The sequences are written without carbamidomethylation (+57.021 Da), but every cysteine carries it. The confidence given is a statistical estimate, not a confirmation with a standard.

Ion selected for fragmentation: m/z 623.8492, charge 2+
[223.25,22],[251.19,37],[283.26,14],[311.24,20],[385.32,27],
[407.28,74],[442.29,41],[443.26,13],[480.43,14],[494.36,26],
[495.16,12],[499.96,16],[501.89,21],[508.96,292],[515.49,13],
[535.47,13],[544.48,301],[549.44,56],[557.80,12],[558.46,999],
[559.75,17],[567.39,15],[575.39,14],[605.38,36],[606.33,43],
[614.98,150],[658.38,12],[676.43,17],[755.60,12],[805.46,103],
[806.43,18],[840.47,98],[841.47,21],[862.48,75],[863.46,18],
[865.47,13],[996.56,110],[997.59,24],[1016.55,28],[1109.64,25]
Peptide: HIRPATEGPGVL
Certainty: 99%
Other candidates: -
Calculated monoisotopic mass: 1245.6830 Da; Mass error: +0.7 ppm; Matched intensity: 77%; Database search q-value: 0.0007; Order not fixed by the main ion series: P4-A5, P9-G10
Annotated peaks: 558.46: b11++, 508.96: b10++, 614.98: parent-H2O++, 996.56: y10, 805.46: b7, 840.47: y9, 862.48: b8, 407.28: b3, 442.29: y5, 251.19: b2, 1016.55: b10, 385.32: y4, 1109.64: y11, 997.59: y10 13C, 223.25: a2, 841.47: y9 13C, 806.43: b7 13C, 863.46: b8 13C, 676.43: b6, 575.39: b5, 443.26: y5 13C, 658.38: b6-H2O

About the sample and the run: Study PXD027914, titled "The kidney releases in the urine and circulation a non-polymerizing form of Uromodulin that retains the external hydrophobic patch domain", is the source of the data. Organism(s): Homo sapiens. Experimental condition: method: Orbitrap Fusion Lumos, chymotrypsin digest, CID. Digestion: chymotrypsin. Peptide fragmentation: CID. Low-resolution MS/MS; allow 0.5 m/z on fragment masses.